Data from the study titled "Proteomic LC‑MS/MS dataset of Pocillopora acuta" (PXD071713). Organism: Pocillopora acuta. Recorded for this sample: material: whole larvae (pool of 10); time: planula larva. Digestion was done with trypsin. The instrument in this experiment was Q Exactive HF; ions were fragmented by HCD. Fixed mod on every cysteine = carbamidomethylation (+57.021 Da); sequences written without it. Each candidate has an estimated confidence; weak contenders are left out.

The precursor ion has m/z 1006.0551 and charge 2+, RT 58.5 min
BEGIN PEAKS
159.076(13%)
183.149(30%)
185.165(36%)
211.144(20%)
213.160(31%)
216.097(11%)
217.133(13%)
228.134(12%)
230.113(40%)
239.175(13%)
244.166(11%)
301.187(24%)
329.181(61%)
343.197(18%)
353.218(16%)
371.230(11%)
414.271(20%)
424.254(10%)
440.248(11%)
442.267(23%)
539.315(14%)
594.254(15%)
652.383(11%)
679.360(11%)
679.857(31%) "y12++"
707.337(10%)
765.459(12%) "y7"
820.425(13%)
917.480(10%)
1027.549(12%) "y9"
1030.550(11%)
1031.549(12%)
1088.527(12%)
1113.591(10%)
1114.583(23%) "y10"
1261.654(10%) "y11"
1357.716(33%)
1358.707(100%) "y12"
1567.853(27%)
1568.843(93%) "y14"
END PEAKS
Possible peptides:
1) VTKGGPLPFSFDILSSAFK: 0.90
Modifications: none
Elemental formula: C96H147N21O26
Calculated monoisotopic mass: 2010.0826 Da
Precursor mass error: +6.5 ppm
Matched intensity: 31%
Backbone bonds with an ion: 6 of 18
Measured neutral mass: 2010.096 Da
Order not fixed by the main ion series: V1-G5, P6-L7, F11-D12, I13-K19